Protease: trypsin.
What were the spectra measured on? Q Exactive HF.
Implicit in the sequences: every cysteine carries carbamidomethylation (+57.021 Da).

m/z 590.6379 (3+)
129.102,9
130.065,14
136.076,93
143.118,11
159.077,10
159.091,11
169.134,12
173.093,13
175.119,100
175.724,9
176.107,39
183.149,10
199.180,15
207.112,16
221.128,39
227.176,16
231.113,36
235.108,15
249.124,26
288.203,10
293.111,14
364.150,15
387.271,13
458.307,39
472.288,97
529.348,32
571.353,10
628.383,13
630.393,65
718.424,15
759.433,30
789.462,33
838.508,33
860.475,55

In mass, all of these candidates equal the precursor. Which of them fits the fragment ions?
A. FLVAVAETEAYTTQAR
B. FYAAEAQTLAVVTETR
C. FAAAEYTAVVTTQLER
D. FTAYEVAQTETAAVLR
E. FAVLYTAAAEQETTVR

FTAYEVAQTETAAVLR (D). Matched b and y ions per candidate: 1 for A, 1 for B, 1 for C, 9 for D and 1 for E.

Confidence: 99%
Peak annotations: 136.076 (imm Y); 173.093 (int TA); 175.119 (y1); 207.112 (int AY-CO); 221.128 (a2); 231.113 (b2-H2O); 235.108 (int AY); 249.124 (b2); 288.203 (y2); 293.111 (int YE); 364.150 (int AYE); 387.271 (y3); 458.307 (y4); 529.348 (y5); 630.393 (y6); 759.433 (y7); 860.475 (y8)